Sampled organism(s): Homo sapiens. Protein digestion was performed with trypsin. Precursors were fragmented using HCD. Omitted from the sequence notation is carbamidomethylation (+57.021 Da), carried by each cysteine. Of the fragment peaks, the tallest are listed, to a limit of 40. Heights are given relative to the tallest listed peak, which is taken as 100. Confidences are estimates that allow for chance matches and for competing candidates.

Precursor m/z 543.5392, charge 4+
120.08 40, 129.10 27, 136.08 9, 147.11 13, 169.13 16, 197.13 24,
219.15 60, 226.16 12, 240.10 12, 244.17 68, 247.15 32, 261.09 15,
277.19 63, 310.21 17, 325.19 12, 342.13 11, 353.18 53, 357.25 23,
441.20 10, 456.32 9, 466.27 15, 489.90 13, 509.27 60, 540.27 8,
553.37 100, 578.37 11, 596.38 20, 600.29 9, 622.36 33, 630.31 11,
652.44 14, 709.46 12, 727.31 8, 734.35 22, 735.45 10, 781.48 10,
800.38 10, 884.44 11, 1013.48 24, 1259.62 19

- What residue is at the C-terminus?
  Lysine (K)

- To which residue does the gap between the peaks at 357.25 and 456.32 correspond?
  Gap 99.07: valine (V), residue mass 99.07.

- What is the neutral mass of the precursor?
  2170.128 Da. Working: subtract the proton mass 1.00728 from the m/z, then multiply by 4.

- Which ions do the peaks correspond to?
  y1 +K (147.11); y2 +P (244.17); y3 +L (357.25); y4 +V (456.32); y5 +P (553.37); y5^2 (277.19); y6 +V (652.44); y7 +E (781.48); b2 +FV (247.15); b11 (1259.62); b11^2 (630.31); y1-H2O (129.10); y2-H2O (226.16); a2 (219.15); internal VP-CO (169.13); internal VP (197.13); internal EM (261.09); internal PVL (310.21); internal PLEEEE (727.31); imm F (120.08)

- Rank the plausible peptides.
  * FVASKPLEEEEMEVPVLPK - 99%

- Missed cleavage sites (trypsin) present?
  No missed cleavages.